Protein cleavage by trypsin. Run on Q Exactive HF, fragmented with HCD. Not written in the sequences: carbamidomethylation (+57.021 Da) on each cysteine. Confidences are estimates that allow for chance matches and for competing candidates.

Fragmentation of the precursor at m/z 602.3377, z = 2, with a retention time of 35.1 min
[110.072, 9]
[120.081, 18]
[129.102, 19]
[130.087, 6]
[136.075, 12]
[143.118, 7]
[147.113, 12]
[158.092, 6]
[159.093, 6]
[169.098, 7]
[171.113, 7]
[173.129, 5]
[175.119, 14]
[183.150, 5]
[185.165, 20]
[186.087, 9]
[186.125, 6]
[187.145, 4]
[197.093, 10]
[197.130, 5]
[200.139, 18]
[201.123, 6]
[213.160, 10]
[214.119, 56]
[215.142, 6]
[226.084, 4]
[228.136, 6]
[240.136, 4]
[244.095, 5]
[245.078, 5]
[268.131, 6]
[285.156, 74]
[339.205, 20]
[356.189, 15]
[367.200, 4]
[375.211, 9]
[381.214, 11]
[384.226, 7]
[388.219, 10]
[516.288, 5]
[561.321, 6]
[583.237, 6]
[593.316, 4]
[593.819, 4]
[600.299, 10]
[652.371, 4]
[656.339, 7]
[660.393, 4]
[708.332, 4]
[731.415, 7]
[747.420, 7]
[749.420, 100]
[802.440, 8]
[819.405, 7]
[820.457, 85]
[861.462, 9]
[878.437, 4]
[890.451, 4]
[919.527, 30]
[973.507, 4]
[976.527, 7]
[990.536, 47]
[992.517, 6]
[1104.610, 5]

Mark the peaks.
ion	m/z
y7	749.420
y8	820.457
b3	285.156
b2	214.119
y9	919.527
int(AVAP)	339.205
y1-H2O	129.102
immonium F	120.081
y1	147.113
y3	381.214
b2-NH3	197.093
y7^2	375.211
int(NA)	186.087
y8-H2O	802.440
b4	384.226
int(AP)	169.098
int(AV-CO)	143.118
y7-H2O	731.415
int(AV)	171.113
int(NA-CO)	158.092
b3-NH3	268.131
a2	186.125
y1-NH3	130.087
y11	1104.610
y6	652.371
b4-NH3	367.200

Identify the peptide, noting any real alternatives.
VNAVAPGTIFSK
Estimated confidence: confident, 99%

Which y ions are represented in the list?
y1, y3, y6, y7, y8, y9 and y11.

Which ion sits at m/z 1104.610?
The ion observed at m/z 1104.610 is y11. It represents the last 11 residues (NAVAPGTIFSK), charge 1+.

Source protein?
Peroxisomal trans-2-enoyl-CoA reductase (F2P81_000947, A0A6A4TVZ2), residues 294 to 305 (shared; other genes: 2).

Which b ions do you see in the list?
b2, b3 and b4.